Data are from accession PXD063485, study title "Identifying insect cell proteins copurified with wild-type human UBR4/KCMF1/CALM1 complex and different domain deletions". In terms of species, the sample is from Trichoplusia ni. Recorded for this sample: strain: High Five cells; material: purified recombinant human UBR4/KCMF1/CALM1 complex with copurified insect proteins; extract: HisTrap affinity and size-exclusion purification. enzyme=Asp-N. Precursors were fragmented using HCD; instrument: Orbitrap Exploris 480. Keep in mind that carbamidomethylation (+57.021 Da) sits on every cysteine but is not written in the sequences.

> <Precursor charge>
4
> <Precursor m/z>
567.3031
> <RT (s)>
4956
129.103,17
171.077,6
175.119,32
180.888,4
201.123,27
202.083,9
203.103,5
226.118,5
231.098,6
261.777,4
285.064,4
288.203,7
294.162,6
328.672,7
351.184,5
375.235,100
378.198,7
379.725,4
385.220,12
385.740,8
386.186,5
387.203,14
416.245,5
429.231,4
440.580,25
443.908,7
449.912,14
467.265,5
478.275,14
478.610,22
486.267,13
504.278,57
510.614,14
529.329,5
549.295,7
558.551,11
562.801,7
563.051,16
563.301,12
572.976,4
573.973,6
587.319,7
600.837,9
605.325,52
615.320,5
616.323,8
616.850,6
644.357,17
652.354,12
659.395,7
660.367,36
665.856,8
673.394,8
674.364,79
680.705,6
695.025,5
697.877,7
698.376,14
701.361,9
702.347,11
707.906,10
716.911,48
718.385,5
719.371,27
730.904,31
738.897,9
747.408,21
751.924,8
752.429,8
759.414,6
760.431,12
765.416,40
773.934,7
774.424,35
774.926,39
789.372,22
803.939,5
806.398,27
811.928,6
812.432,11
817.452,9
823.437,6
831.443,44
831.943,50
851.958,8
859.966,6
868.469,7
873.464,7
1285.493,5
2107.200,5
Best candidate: DLRMKEVARTFISNTESIR - 99%
Calculated monoisotopic mass: 2265.1899 Da; Error: -2.9 ppm; Intensity explained: 65%; Backbone bonds with an ion: 12 of 18; From protein: GATOR2 complex protein WDR24 (LOC113502209, A0A7E5WFI7); Organism: Trichoplusia ni; Stretches of unproven order: D1-R3, M4-K5, A8-F11
Annotation:
- 175.119: y1 +R
- 288.203: y2 +I
- 375.235: y3 +S
- 504.278: y4 +E
- 605.325: y5 +T
- 719.371: y6 +N
- 806.398: y7 +S
- 697.877: y12++
- 747.408: y13++ +V
- 811.928: y14++ +E
- 385.220: b3 +DLR
- 644.357: b5 +MK
- 387.203: b6++ +E
- 674.364: b11++
- 449.912: b11+++
- 730.904: b12++ +I
- 774.424: b13++ +S
- 831.443: b14++ +N
- 486.267: y4-H2O
- 587.319: y5-H2O
- 294.162: y5-H2O++
- 701.361: y6-H2O
- 702.347: y6-NH3
- 351.184: y6-H2O++
- 789.372: y7-NH3
- 738.897: y13-NH3++
- 378.198: b6-H2O++
- 665.856: b11-NH3++
- 765.416: b13-H2O++
- 201.123: a2
- 562.801: parent-H2O++++
- 563.051: parent-NH3++++
- 202.083: internal SN
- 203.103: internal TE-CO
- 231.098: internal TE
- 416.245: internal RMK
- 529.329: internal LRMK
- 563.301: parent-NH3++++ M+1
- 774.926: b13++ M+1
- 831.943: b14++ M+1